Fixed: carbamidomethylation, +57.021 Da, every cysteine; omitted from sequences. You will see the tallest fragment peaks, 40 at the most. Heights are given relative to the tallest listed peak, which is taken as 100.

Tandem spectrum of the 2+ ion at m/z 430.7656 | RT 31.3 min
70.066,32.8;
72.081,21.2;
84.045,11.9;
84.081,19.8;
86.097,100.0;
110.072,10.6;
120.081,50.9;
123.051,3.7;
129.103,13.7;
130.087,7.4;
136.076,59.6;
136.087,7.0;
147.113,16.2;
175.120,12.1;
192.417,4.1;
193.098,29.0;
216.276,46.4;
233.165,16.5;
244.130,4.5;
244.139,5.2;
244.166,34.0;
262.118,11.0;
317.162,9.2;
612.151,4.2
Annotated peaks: y1+ +K = 147.113, y2+ +P = 244.166, y1-H2O+ = 129.103, y1-NH3+ = 130.087, b4-NH3++ = 244.130, P immonium = 70.066, K-NH3 immonium = 84.081, L/I immonium = 86.097, F immonium = 120.081
ID: KIDFLPK
Confidence in the match: 0.80
Next best: none of these (confidence 0.20)

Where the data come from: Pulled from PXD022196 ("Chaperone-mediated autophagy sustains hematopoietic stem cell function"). This sample is of Mus musculus origin. The study asks how chaperone-mediated autophagy (CMA) supports hematopoietic stem cell function, protein quality control and fatty acid metabolism upon stimulation and with age. Sorted mouse LSK cells were profiled by gel-based proteomics, where each gel band is a separate run. Sorted LSK cells (500,000) were lysed in RIPA buffer and separated by SDS-PAGE (GeLC-MS). Gel bands were reduced, alkylated and trypsin digested, then analysed by nano-UHPLC-MS/MS on a Q Exactive HF in positive ion mode. Recorded for this sample: material: LSK cells (Lin- Sca-1+ c-Kit+ hematopoietic stem and progenitor cells); method: GeLC-MS/MS, Q Exactive HF, positive ion mode; fraction: gel band 04. The digesting enzyme was trypsin.